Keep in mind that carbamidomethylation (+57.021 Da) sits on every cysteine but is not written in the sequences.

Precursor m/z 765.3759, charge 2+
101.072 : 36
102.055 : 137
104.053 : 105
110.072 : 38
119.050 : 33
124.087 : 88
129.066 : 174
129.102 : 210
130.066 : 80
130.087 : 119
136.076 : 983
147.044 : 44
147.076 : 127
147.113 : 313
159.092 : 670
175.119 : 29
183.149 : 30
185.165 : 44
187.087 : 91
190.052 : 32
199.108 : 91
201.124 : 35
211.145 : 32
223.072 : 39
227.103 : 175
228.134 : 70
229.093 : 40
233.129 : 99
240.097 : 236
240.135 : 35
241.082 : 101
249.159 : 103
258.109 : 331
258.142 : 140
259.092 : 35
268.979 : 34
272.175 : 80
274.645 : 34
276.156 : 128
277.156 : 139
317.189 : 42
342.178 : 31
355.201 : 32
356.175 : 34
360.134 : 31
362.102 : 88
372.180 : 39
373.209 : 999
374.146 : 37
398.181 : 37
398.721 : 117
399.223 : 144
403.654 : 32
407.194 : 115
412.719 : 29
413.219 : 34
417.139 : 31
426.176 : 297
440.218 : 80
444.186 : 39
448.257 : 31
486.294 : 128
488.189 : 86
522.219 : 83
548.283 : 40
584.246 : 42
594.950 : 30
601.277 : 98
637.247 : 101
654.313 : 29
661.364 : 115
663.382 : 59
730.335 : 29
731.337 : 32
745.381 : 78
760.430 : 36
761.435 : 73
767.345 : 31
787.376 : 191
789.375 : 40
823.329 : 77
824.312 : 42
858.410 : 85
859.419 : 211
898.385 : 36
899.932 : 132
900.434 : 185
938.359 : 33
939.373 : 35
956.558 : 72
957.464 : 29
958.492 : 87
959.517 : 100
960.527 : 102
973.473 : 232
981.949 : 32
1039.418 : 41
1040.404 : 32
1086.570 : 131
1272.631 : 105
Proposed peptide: EQWLNNMQIPEK
Probability: 99%
Precursor mass error: +1.9 ppm; Backbone bonds with an ion: 9 of 11; Taxon: Homo sapiens; Observed mass: 1528.737 Da; Stretches of unproven order: E1-Q2, M7-Q8
Fragment assignments:
* 101.072 = Q immonium
* 102.055 = a1
* 104.053 = M immonium
* 129.102 = y1-H2O
* 130.087 = y1-NH3
* 147.113 = y1
* 159.092 = W immonium
* 183.149 = internal IP-CO
* 199.108 = internal PE-CO
* 211.145 = internal IP
* 227.103 = internal PE
* 228.134 = internal LN
* 229.093 = internal NN
* 240.097 = b2-H2O
* 241.082 = b2-NH3
* 258.109 = b2
* 258.142 = y2-H2O
* 276.156 = y2
* 342.178 = internal LNN
* 355.201 = y3-H2O
* 356.175 = y3-NH3
* 360.134 = internal NNM
* 373.209 = y3
* 374.146 = internal NMQ
* 426.176 = b3-H2O
* 444.186 = b3
* 486.294 = y4
* 488.189 = internal NNMQ
* 745.381 = y6
* 767.345 = b6-H2O
* 859.419 = y7
* 898.385 = b7-H2O
* 973.473 = y8
* 1086.570 = y9
* 1272.631 = y10

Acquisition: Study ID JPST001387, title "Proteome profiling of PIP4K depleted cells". The sample derives from Homo sapiens. Recorded for this sample: strain: U2OS; material: cells. Protease used: trypsin. MS used: Q Exactive.